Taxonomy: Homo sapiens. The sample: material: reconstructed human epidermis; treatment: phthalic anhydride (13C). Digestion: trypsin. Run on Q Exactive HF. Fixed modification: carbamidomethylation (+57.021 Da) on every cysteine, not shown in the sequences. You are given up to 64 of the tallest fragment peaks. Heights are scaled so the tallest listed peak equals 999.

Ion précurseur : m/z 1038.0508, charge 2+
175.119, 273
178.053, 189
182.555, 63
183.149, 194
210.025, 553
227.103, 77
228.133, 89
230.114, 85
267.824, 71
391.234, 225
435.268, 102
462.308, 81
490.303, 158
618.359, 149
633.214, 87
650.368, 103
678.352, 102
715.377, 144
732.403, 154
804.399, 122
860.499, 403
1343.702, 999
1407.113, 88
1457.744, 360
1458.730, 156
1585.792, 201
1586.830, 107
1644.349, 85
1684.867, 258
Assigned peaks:
* 175.119 = y1 +R
* 435.268 = y3 +FL
* 650.368 = y5 +SQ
* 860.499 = y7 +PL
* 1343.702 = y11
* 1457.744 = y12 +N
* 1585.792 = y13 +Q
* 1684.867 = y14 +V
* 391.234 = b3 +KYV
* 490.303 = b4 +V
* 618.359 = b5 +Q
* 732.403 = b6 +N
* 715.377 = b6-NH3
* 462.308 = a4
* 227.103 = internal-PE
* 228.133 = internal-VQ
Candidate: KYVVQNPEQEPLSQFLR
Certainty: 0.99
Modifications: none
Chemical formula: C94H147N25O28
Calculated monoisotopic mass: 2074.0847 Da
Precursor error: +1.1 ppm
Matched intensity: 67%
Bonds covered: 8 of 16
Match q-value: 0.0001
Organism: Homo sapiens
Neutral mass: 2074.087 Da
Residues the ladder does not order: K1-V3, P7-E10, P11-L12, S13-Q14, F15-L16